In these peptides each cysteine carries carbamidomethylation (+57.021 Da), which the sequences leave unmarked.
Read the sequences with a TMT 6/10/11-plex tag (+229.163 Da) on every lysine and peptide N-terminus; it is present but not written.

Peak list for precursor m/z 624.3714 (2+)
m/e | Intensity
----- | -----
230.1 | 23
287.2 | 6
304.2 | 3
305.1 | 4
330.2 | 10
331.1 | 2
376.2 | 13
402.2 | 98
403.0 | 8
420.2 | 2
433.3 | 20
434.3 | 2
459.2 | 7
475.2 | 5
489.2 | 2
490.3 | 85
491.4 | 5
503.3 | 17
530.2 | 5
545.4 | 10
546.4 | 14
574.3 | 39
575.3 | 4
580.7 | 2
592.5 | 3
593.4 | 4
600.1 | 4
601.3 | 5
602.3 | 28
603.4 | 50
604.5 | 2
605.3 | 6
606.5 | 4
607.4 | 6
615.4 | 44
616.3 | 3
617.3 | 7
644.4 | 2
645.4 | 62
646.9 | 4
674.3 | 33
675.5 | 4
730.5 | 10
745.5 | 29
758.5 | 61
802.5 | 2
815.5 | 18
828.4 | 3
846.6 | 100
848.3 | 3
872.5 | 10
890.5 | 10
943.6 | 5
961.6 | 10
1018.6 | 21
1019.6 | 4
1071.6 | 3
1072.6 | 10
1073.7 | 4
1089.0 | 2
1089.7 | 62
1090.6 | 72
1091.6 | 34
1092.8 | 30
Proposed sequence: GDTAALGGK
Conf.: 99%
Chemical formula: C48[13C]8H96N12[15N]2O17 | Calculated monoisotopic mass: 1246.7287 Da | Precursor mass error: -0.4 ppm | Cleavages seen: 8 of 8 | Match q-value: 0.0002 | Protein: Protein canopy homolog 3 (CNPY3, Q9BT09) | Protein positions: 216-224 | Order not fixed by the main ion series: none
Annotated peaks:
287.2 → b1+
376.2 → y1+
402.2 → b2+
403.0 → b2+ M+1
433.3 → y2+
434.3 → y2+ M+1
475.2 → a3+
490.3 → y3+
491.4 → y3+ M+1
503.3 → b3+
546.4 → a4+
574.3 → b4+
575.3 → b4+ M+1
603.4 → y4+
604.5 → y4+ M+1
615.4 → precursor-H2O++
617.3 → a5+
645.4 → b5+
674.3 → y5+
675.5 → y5+ M+1
745.5 → y6+
758.5 → b6+
815.5 → b7+
828.4 → y7-H2O+
846.6 → y7+
872.5 → b8+
943.6 → y8-H2O+
961.6 → y8+

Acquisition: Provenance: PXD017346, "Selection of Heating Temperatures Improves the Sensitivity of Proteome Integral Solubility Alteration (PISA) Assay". Species of origin: Homo sapiens. The study evaluates how the choice of heating temperatures affects the sensitivity of the proteome integral solubility alteration (PISA) thermal shift assay. Human cell line lysate was treated with a ligand (here 10 mM NAD) or control, heated at selected temperatures (52 and 54 °C), and the soluble fractions were compared by TMT-based quantitative proteomics. Sample details: material: cell line lysate. Protein cleavage by trypsin. Instrument and fragmentation method: Orbitrap Fusion, CID. Fragments were measured at unit resolution, so match them within 0.5 m/z.